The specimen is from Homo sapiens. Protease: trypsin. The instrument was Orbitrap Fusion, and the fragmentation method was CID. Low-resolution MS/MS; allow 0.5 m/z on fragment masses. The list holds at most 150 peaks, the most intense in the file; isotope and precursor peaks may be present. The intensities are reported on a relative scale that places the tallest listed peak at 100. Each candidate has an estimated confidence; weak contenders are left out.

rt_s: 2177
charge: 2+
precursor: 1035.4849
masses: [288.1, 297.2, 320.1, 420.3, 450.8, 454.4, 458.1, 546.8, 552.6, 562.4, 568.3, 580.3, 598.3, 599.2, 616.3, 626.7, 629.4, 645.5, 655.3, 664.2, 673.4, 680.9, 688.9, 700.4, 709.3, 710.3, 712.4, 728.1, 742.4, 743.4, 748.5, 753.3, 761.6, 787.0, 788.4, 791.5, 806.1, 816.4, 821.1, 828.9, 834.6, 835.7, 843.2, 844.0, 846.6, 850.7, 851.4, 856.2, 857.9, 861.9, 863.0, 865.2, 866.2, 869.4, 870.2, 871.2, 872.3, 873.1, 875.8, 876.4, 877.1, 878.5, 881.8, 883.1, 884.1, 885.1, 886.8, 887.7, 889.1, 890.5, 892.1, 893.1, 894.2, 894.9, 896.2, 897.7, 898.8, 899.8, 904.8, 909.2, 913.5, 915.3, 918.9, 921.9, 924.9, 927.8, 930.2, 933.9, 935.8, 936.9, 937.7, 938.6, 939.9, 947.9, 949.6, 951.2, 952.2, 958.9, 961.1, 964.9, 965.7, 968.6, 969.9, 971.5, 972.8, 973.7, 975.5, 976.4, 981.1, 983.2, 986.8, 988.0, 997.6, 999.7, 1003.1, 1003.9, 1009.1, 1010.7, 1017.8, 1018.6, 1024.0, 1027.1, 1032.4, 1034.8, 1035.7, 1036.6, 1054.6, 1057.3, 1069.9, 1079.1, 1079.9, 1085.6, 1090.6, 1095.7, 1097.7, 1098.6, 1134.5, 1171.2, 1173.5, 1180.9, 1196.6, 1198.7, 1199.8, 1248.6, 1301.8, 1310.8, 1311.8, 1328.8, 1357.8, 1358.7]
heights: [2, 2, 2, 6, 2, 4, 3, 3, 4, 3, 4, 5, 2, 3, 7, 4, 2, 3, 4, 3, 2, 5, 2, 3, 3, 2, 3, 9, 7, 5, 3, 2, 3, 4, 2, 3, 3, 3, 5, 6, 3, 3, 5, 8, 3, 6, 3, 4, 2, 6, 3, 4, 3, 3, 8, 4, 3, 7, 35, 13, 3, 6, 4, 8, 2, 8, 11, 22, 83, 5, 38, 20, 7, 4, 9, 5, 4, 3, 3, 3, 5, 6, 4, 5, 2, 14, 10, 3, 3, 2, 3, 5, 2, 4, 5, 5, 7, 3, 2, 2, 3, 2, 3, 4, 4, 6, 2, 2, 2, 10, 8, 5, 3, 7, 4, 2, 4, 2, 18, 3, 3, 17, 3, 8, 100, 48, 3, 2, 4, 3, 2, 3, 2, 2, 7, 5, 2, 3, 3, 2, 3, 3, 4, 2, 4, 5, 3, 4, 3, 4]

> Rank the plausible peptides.
ESAPSSGPPPKPPVSSGSGSSSS [almost certain]

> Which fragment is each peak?
- 568.3: y7
- 598.3: b7-H2O
- 616.3: b7
- 655.3: y8
- 728.1: y16²⁺
- 742.4: y9
- 883.1: y20-H2O²⁺
- 892.1: y20²⁺
- 896.2: b20²⁺
- 927.8: y21²⁺
- 938.6: y11
- 983.2: b22²⁺
- 1017.8: b11-H2O or y12-H2O
- 1310.8: b14-H2O
- 1328.8: b14
- 1357.8: y15